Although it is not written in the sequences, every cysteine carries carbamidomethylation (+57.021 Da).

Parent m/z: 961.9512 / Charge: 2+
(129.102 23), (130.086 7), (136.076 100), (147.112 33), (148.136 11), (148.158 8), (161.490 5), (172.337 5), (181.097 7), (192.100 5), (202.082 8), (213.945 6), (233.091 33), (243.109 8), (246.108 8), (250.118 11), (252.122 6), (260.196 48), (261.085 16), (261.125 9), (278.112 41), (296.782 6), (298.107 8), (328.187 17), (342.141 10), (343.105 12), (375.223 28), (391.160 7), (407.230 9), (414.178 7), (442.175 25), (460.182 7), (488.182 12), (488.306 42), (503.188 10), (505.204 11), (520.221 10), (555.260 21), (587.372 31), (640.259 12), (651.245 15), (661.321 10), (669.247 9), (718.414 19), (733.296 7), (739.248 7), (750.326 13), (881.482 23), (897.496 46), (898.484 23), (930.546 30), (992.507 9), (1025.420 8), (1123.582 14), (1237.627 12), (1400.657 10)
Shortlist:
  YNSGTYNNQYMVLDLK, almost certain, 99%
Calculated monoisotopic mass: 1921.8880 Da
Precursor mass error: -0.1 ppm
Cleavages seen: 10 of 15
Neutral mass: 1921.888 Da
Identified fragments: 129.102: y1-H2O; 130.086: y1-NH3; 136.076: immonium Y; 147.112: y1; 202.082: int NS; 243.109: int NQ; 246.108: int SGT; 250.118: a2; 260.196: y2; 261.085: b2-NH3; 278.112: b2; 328.187: int VLD; 375.223: y3; 488.306: y4; 505.204: b5-H2O; 587.372: y5; 669.247: b6-NH3; 718.414: y6; 881.482: y7; 992.507: y8-NH3; 1123.582: y9; 1237.627: y10

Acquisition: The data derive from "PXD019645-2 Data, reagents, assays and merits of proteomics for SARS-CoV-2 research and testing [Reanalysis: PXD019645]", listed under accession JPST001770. Enzymatic digestion was performed using trypsin. The experiment used Orbitrap Fusion Lumos as its mass spectrometer.